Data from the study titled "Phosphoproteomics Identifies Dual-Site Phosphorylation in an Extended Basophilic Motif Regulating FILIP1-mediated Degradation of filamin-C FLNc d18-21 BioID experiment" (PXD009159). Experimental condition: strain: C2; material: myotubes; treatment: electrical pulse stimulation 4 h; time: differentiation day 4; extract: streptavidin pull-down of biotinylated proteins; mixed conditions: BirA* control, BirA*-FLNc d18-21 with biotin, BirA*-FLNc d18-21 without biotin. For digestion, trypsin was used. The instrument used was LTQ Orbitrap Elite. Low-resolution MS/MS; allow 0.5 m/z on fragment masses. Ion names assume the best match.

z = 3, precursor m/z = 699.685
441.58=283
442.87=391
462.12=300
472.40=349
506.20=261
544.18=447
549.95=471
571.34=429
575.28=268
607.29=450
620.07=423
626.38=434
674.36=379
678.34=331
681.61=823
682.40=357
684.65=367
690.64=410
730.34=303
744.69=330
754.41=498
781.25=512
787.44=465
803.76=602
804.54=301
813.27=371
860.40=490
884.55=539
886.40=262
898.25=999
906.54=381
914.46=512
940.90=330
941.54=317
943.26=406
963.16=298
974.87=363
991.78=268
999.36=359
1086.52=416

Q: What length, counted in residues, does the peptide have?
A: It contains 19 residues.

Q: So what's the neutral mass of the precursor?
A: 2096.033 Da, i.e. (m/z − 1.00728) × 3.

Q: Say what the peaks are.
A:
b9(2+): 506.20
y10(2+): 544.18
b10(2+): 549.95
y5: 575.28
b11(2+): 607.29
y6: 674.36
b6: 678.34
y7: 787.44
y8: 884.55
b17(2+): 906.54
b18-H2O(2+): 963.16
y10: 1086.52

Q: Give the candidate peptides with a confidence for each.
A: IHAENLYGISDPLVSDSMK[Label:13C(6)15N(2)] (confident)

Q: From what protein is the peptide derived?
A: Titin (Ttn, A2ASS6), residues 18775 to 18793.

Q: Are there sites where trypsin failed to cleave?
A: None present.

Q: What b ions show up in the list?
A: b6, b9, b10, b11 and b17.

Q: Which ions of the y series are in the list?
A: y5, y6, y7, y8 and y10.